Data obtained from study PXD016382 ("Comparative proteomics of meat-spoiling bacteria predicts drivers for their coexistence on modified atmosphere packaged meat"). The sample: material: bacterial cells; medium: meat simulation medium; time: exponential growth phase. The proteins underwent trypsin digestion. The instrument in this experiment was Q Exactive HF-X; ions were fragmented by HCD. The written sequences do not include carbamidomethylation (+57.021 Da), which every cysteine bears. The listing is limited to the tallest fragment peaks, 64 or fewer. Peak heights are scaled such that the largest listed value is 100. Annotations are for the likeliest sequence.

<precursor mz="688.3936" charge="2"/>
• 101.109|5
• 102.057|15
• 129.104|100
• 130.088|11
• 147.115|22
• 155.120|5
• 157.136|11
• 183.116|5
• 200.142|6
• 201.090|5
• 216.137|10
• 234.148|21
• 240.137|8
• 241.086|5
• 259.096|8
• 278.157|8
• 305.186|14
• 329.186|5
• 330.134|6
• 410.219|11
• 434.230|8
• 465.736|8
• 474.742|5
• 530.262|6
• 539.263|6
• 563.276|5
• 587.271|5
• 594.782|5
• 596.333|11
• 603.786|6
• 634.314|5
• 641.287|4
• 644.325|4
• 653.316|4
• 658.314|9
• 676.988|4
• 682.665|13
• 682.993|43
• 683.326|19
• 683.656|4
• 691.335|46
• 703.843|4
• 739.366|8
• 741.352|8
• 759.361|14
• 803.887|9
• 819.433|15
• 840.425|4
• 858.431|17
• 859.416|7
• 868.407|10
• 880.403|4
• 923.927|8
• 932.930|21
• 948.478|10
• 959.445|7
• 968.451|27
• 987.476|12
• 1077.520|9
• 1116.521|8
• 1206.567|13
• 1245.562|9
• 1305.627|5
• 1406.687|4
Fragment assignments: 130.088 = y1-NH3, 147.115 = y1, 157.136 = a2, 278.157 = y2, 596.333 = y10 2+, 644.325 = b6
Likeliest peptide: AISKEDKNVIMK
Confidence: 90%
PTMs: none
Chemical formula: C59H106N16O19S
Calculated mass: 1374.7541 Da
Precursor error: +13.5 ppm
Matched intensity: 9%
Bonds covered: 4 of 11
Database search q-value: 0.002